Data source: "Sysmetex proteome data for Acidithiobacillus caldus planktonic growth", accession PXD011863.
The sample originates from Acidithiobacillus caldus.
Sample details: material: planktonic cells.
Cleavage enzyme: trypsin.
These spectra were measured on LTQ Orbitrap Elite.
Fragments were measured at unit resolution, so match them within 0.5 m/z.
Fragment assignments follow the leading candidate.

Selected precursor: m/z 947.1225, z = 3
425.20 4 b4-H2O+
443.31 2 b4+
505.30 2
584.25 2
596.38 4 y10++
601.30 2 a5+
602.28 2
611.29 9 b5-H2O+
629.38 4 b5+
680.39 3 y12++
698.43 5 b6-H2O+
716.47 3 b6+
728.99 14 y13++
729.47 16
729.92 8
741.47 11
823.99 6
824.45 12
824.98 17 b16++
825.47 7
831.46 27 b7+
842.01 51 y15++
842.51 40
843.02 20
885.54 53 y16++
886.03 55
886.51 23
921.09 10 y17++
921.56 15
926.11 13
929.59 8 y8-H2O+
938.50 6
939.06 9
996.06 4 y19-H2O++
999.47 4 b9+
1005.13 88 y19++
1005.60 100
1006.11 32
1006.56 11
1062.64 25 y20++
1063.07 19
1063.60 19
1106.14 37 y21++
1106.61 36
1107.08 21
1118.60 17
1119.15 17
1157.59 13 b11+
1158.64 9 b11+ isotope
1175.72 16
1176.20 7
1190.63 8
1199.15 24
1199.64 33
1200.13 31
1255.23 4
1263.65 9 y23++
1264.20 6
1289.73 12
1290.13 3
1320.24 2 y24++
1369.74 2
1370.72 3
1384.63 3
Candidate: EALEWSDPAASPEPPADEALRYPATR
Estimated probability: 90%
Molecular formula: C125H187N33O43 | Cleavages seen: 12 of 25 | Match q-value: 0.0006 | From protein: Ribonuclease E (rne, A0A1E7YPE7) | Protein positions: 673-698 | Neutral mass: 2838.346 Da | Residues whose order the peaks leave open: E1-A2, P8-A9, P12-E13, P15-A16, D17-R26